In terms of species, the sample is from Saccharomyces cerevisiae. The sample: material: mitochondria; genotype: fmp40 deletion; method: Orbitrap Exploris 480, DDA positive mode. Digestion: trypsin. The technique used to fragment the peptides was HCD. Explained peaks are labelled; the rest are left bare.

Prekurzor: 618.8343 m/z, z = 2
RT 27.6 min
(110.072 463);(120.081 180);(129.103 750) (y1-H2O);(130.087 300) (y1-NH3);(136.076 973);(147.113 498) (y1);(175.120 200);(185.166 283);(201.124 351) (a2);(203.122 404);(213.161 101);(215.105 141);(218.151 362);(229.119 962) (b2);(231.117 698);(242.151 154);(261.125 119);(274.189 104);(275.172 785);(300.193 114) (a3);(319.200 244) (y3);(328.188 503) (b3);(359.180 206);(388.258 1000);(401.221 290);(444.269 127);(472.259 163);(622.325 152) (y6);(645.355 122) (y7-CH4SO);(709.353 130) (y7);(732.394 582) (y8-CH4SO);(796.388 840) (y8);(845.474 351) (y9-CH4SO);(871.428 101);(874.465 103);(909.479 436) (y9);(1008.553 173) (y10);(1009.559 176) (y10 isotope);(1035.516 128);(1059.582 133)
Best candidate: IDVISSM(+15.99)GVATK (confidence 98%)
Mods: oxidation on M7
Molecular formula: C52H93N13O19S
Precursor mass error: +8.8 ppm
Explained intensity: 48%
Bonds covered: 7 of 11
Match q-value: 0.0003
From protein: tRNA threonylcarbamoyladenosine dehydratase 1 (TCD1, P38756)
Species: Saccharomyces cerevisiae
Precursor neutral mass: 1235.654 Da
Order not shown by the fragments: I1-D2, M7-V9, A10-T11